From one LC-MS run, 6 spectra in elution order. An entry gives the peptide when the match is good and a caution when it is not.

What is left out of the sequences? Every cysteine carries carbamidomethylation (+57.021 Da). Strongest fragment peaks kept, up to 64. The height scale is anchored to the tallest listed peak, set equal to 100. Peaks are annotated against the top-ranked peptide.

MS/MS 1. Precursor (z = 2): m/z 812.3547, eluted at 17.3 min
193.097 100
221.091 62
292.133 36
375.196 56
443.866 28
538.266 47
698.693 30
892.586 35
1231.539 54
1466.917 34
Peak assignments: [(193.097, "a2"), (221.091, "b2"), (292.133, "b3"), (375.196, "y3"), (538.266, "y4"), (1231.539, "y10")]
Peptide: GYATTNSNNYYNNK [strong, 90%]
Mods: none
Precursor mass error: -0.8 ppm
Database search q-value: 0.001

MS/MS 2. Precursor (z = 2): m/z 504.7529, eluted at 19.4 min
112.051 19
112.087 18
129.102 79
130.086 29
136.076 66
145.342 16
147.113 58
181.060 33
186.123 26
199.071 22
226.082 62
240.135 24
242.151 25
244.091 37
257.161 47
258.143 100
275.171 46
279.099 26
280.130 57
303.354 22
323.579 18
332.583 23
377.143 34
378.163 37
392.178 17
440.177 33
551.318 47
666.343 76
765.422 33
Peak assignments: [(129.102, "y1-H2O"), (130.086, "y1-NH3"), (136.076, "Imm-Y"), (147.113, "y1"), (226.082, "b2-H2O"), (242.151, "int(IQ)"), (244.091, "b2"), (257.161, "y2-H2O"), (258.143, "y2-NH3"), (275.171, "y2"), (279.099, "int(DY)"), (378.163, "int(VDY)"), (392.178, "int(DYI)"), (440.177, "b4-H2O"), (551.318, "y4"), (666.343, "y5"), (765.422, "y6")]
Peptide: ENVDYIQK [very strong, 99%]
Mods: none
Precursor mass error: -1.1 ppm
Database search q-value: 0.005

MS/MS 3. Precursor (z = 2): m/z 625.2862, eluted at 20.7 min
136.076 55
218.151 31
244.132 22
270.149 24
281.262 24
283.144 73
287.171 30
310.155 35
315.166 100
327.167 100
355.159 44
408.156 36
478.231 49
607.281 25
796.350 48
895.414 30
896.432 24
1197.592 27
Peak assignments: none made
Peptide: no confident match

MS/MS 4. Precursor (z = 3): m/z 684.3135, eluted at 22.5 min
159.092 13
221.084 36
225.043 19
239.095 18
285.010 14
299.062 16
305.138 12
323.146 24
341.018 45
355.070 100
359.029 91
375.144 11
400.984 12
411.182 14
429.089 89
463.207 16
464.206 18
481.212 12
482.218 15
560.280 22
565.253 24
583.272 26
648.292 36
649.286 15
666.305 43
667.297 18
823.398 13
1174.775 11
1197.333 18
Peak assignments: none made
Peptide: not identified

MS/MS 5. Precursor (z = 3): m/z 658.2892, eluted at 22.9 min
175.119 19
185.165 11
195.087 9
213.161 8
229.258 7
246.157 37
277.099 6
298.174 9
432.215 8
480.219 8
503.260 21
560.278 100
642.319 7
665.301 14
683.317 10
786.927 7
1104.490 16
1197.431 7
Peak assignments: none made
Peptide: none found

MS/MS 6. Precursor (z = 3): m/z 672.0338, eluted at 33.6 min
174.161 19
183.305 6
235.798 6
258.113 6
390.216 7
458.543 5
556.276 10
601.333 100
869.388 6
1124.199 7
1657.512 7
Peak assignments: [(601.333, "b10++")]
Peptide: DLKDDLIKLFTEHVAEK [weak, 60%]; alternatively anything else [weak, 40%]

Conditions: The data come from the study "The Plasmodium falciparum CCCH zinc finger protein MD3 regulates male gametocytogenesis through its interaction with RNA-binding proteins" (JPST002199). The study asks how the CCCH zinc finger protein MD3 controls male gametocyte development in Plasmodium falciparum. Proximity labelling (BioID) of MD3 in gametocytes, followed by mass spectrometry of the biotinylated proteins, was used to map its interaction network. Experimental condition: organism: Plasmodium falciparum. The digestion used trypsin. Fragmentation: HCD.